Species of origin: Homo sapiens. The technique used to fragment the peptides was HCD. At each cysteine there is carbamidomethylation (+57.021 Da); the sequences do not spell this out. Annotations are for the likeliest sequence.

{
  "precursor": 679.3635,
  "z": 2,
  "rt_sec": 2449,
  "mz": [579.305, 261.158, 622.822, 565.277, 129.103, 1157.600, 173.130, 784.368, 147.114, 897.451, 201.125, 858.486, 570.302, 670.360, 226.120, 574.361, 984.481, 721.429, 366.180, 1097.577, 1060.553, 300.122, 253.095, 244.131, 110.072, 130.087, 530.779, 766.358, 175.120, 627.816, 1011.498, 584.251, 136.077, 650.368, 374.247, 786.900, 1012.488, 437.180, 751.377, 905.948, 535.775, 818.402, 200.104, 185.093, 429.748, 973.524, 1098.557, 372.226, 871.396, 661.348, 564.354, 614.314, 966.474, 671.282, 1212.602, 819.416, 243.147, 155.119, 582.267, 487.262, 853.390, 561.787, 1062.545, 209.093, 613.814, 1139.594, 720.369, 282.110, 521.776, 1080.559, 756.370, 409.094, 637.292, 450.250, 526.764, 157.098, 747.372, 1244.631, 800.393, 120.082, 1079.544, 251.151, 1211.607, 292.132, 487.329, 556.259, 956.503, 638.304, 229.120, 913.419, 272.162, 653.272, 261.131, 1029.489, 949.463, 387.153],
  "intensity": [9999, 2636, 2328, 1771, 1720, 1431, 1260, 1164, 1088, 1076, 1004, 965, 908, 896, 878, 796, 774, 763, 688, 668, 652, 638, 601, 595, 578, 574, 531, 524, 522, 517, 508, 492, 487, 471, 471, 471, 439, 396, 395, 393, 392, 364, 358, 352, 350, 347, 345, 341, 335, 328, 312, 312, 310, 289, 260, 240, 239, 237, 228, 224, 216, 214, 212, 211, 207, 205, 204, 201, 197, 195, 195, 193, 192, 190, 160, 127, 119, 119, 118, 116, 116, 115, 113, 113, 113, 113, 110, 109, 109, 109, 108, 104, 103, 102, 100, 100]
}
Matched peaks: 110.07 is H immonium, 120.08 is F immonium, 129.10 is y1-H2O, 130.09 is y1-NH3, 147.11 is y1, 157.10 is int(SP-CO), 173.13 is a2, 185.09 is int(SP), 201.13 is b2, 243.15 is y2-H2O, 244.13 is y2-NH3, 253.10 is int(DH), 261.16 is y2, 282.11 is int(PSD-H2O), 300.12 is int(PSD), 374.25 is y3, 387.15 is int(SPSD), 429.75 is y7++, 437.18 is int(PSDH), 487.26 is y8++, 487.33 is y4, 521.78 is y9-H2O++, 530.78 is y9++, 570.30 is y10-H2O++, 574.36 is y5, 579.31 is y10++, 584.25 is int(PSDHF), 613.81 is y11-H2O++, 614.31 is y11-NH3++, 622.82 is y11++, 637.29 is b6, 670.36 is p-H2O++, 671.28 is int(PSDHFS), 721.43 is y6, 756.37 is a7, 766.36 is b7-H2O, 784.37 is b7, 853.39 is b8-H2O, 858.49 is y7, 871.40 is b8, 956.50 is y8-NH3, 966.47 is b9-H2O, 973.52 is y8, 984.48 is b9, 1060.55 is y9, 1079.54 is b10-H2O, 1097.58 is b10, 1139.59 is y10-H2O, 1157.60 is y10, 1211.61 is b11, 1244.63 is y11
Leading candidate: LSPSDHFSLINK
Probability correct: 99%
Modifications: none
Elemental formula: C61H96N16O19
Calculated mass: 1356.7038 Da
Mass error: +6.4 ppm
Cleavages seen: 11 of 11
From protein: Protocadherin gamma-B4 (PCDHGB4, Q9UN71)
Residues: 172-183
Protein's organism: Homo sapiens
Precursor neutral mass: 1356.712 Da
Stretches of unproven order: none